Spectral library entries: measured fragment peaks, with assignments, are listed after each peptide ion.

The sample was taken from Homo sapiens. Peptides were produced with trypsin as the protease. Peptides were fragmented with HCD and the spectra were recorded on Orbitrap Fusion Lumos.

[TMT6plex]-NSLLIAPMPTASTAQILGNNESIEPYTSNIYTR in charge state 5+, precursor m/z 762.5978
120.080 40
136.075 142 <immonium Y>
153.101 43
173.128 47
175.118 53 <y1>
178.314 48
178.334 173
181.097 46
201.105 58
229.097 46
230.169 49 <tag ion>
233.128 110 <int. PY-CO>
244.092 41 <int. NE>
252.134 45
261.123 53 <int. PY>
276.167 46 <y2>
313.114 52
329.211 63
362.172 39 <int. PYT>
370.177 40
376.276 64
385.752 117
421.271 99
422.204 45 <y3-NH3>
431.244 96 <b2>
439.231 141 <y3>
440.220 45
469.797 66
498.239 42 <int. PMPTA>
529.262 42 <int. PTASTA>
544.330 367 <b3>
548.773 56 <y9-H2O^2+>
552.315 66 <y4>
557.780 128 <y9^2+>
580.001 58
580.236 39
597.264 43
650.717 46
656.415 46
657.319 65
657.414 1000 <b4>
666.354 72 <y5>
693.733 81
717.411 65
753.389 215 <y6>
757.361 40
760.427 139
770.498 529 <b5>
784.105 135
841.535 712 <b6>
854.438 299 <y7>
865.800 54
883.488 45
885.413 113
998.499 70
1017.501 147 <y8>
1069.624 208 <b8>
1096.539 50 <y9-H2O>
1097.542 60 <y9-H2O iso1>
1114.553 986 <y9>
1225.582 45 <y10-H2O>
1243.594 251 <y10>
1356.683 46 <y11>
1443.711 75 <y12>
Posterior probability: 99%